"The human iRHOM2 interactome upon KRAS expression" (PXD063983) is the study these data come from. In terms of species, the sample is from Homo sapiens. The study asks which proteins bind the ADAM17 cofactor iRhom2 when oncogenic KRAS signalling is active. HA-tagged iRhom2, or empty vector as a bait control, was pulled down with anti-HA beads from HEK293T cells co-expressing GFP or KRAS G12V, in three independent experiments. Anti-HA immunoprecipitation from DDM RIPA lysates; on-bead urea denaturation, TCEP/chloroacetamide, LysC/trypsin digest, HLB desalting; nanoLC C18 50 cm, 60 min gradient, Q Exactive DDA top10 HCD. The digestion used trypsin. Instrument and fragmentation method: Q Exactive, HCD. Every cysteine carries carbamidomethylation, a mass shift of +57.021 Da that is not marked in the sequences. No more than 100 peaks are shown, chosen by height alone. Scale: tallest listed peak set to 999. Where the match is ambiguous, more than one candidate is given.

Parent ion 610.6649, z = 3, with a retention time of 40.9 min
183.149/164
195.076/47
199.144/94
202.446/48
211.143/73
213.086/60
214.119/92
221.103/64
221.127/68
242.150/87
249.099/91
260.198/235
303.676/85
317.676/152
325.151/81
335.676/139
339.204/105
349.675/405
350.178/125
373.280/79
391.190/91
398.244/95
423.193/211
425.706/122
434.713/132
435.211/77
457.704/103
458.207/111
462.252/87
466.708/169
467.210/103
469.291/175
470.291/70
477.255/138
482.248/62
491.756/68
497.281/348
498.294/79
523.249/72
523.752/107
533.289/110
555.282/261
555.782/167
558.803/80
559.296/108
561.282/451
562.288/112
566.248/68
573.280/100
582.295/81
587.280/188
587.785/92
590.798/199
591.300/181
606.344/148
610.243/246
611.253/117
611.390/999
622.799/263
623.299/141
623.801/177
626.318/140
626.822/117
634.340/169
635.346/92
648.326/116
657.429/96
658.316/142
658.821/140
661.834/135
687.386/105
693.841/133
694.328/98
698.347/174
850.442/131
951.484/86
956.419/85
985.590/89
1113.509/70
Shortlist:
1) RM[Oxidation]SVAHM[Oxidation]SLQAAAALLK (near certain)
Modifications: oxidation on M2 and oxidation on M7
Molecular formula: C77H136N24O23S2
Calculated mass: 1828.9652 Da
Cleavages seen: 11 of 16
Protein match: Inactive rhomboid protein 2 (RHBDF2, Q6PJF5)
Protein's organism: Homo sapiens
Measured neutral mass: 1828.973 Da
Fragment assignments: 561.282 b5, 349.675 b6++, 497.281 b5-CH4SO, 622.799 b11++, 260.198 y2, 423.193 b7++, 587.280 b10++, 623.801 b11++ 2nd isotope, 698.347 b6, 634.340 b6-CH4SO, 466.708 b8++, 658.316 b12++, 623.299 b11++ isotope, 658.821 b12++ isotope, 693.841 b13++, 350.178 b6++ isotope, 562.288 b5 isotope, 458.207 b8-H2O++ isotope, 533.289 a5, 467.210 b8++ isotope, 457.704 b8-H2O++, 657.429 y7, 587.785 b10++ isotope, 635.346 b6-CH4SO isotope, 214.119 int. AAA, 373.280 y3, 523.249 b9++